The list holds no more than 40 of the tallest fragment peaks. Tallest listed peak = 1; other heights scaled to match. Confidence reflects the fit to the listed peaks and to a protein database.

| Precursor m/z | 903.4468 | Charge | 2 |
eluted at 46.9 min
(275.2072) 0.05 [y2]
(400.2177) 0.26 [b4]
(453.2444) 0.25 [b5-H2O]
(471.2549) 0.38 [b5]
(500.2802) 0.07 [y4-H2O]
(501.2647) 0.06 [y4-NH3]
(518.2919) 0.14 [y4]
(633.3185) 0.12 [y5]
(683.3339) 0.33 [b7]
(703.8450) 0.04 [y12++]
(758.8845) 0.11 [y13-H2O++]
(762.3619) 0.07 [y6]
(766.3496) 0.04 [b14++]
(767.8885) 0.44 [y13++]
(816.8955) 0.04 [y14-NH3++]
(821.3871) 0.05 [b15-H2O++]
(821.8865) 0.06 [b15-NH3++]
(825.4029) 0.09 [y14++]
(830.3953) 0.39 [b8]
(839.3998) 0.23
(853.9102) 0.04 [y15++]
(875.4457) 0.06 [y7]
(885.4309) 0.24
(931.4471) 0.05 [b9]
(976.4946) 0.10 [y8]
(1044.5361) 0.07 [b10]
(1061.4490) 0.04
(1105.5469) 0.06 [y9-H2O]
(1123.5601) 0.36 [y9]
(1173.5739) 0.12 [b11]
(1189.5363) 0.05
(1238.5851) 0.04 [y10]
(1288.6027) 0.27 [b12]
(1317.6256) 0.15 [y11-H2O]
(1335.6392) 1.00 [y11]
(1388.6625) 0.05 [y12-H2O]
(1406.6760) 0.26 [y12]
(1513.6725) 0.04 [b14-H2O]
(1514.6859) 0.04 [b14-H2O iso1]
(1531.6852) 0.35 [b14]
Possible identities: {"VGDKAPDFTLEDQDKK": "99%"}
Share of listed intensity explained: 92%
Cleavages seen: 13 of 15
Measured neutral mass: 1804.879 Da

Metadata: Protease: trypsin. How were the spectra acquired? On LTQ Orbitrap Velos, using CID.